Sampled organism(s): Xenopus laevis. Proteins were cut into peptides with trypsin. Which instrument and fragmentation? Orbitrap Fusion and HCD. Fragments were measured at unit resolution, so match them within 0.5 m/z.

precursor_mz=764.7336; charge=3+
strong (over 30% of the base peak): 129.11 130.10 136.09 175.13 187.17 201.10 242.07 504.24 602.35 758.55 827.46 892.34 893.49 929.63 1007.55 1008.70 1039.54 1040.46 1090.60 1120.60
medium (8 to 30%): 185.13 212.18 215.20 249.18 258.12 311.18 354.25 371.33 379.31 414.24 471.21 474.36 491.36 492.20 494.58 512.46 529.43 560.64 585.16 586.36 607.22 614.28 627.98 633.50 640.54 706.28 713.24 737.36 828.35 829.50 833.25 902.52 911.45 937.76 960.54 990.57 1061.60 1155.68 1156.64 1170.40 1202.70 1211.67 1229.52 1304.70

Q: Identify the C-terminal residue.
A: R (arginine).

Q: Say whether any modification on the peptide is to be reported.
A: Yes, the peptide carries oxidation on M4.

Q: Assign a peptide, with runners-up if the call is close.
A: ITGM[Oxidation]AFRVPTPNVSVVDLTCR [99%]

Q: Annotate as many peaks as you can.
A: 892.34 = y8, 187.17 = a2, 1039.54 = y19++, 893.49 = y8 isotope, 175.13 = y1, 215.20 = b2, 706.28 = y6, 492.20 = y4, 937.76 = y17++, 607.22 = y5, 1202.70 = y11, 379.31 = y3

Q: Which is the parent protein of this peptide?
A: Glyceraldehyde-3-phosphate dehydrogenase (gapdh, P51469), residues 226 to 246 (other genes whose proteins hold it: 1).